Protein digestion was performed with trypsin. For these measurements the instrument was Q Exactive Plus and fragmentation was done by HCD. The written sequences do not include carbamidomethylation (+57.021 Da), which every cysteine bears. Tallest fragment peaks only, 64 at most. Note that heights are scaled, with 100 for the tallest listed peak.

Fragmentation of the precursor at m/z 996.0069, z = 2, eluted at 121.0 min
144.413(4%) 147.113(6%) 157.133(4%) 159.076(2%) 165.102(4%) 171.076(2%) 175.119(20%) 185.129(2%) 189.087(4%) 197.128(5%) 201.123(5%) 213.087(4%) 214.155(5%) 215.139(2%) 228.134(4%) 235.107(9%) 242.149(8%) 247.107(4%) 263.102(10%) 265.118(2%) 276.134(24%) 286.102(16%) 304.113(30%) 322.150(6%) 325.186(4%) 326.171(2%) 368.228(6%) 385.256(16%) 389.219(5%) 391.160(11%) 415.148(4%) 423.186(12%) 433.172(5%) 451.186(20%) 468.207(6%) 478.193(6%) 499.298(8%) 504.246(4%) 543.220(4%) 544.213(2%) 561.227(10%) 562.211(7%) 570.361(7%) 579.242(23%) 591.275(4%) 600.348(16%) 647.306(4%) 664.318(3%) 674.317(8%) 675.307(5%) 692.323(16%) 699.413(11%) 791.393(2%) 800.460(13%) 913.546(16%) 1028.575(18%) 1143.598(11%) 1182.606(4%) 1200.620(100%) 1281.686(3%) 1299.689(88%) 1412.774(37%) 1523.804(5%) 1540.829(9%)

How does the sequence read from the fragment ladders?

Neutral mass 1989.999 Da (precursor m/z 996.0069, 2+).

Beginning at water plus a proton (19.018), read the y ions from the C-terminus:
y1 175.119: +156.101 = R
y3 385.256: +210.137 = a gap that fits L/I + P (order open)
y4 499.298: +114.042 = N
y5 600.348: +101.050 = T
y6 699.413: +99.065 = V
y7 800.460: +101.047 = T
y8 913.546: +113.086 = L/I
y9 1028.575: +115.029 = D
y10 1143.598: +115.023 = D
y11 1200.620: +57.022 = G
y12 1299.689: +99.069 = V
y13 1412.774: +113.085 = L/I
y14 1540.829: +128.055 = Q
From the last y ion to the whole peptide (MH+): 450.18 = residues left unassigned

The b ladder begins at 1.007 (a proton) and is read from the N-terminus:
b2 189.087: +188.080 = a gap that fits G + M, or S + T (order open)
b3 304.113: +115.026 = D
b4 451.186: +147.073 = F
b5 579.242: +128.056 = Q
b6 692.323: +113.081 = L/I
b7 791.393: +99.070 = V

Sequence with mass gaps: (188.080 Da)DFQLVGDDLTVTN(210.137 Da)R. Any L could be I.

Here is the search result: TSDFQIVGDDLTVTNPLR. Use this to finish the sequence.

Gap 188.080 -> TS (188.080)
Gap 210.137 -> PL (210.137)
Total: 1990.001 Da calculated, 1989.999 Da from the precursor.

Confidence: very high
Ion assignments: 171.08 [b2-H2O+]; 175.12 [y1+]; 189.09 [b2+]; 197.13 [int(LT-H2O)]; 201.12 [int(TV)]; 214.16 [int(QI-CO)]; 215.14 [int(LT)]; 235.11 [int(DF-CO)]; 242.15 [int(QI)]; 263.10 [int(DF)]; 276.13 [int(FQ)]; 286.10 [b3-H2O+]; 304.11 [b3+]; 325.19 [int(NPL)]; 368.23 [y3-NH3+]; 385.26 [y3+]; 389.22 [int(FQI)]; 391.16 [int(DFQ)]; 423.19 [a4+]; 433.17 [b4-H2O+]; 451.19 [b4+]; 478.19 [int(SDFQ)]; 499.30 [y4+]; 504.25 [int(DFQI)]; 561.23 [b5-H2O+]; 562.21 [b5-NH3+]; 579.24 [b5+]; 600.35 [y5+]; 674.32 [b6-H2O+]; 692.32 [b6+]; 699.41 [y6+]; 791.39 [b7+]; 800.46 [y7+]; 913.55 [y8+]; 1028.58 [y9+]; 1143.60 [y10+]; 1182.61 [y11-H2O+]; 1200.62 [y11+]; 1281.69 [y12-H2O+]; 1299.69 [y12+]; 1412.77 [y13+]; 1523.80 [y14-NH3+]; 1540.83 [y14+]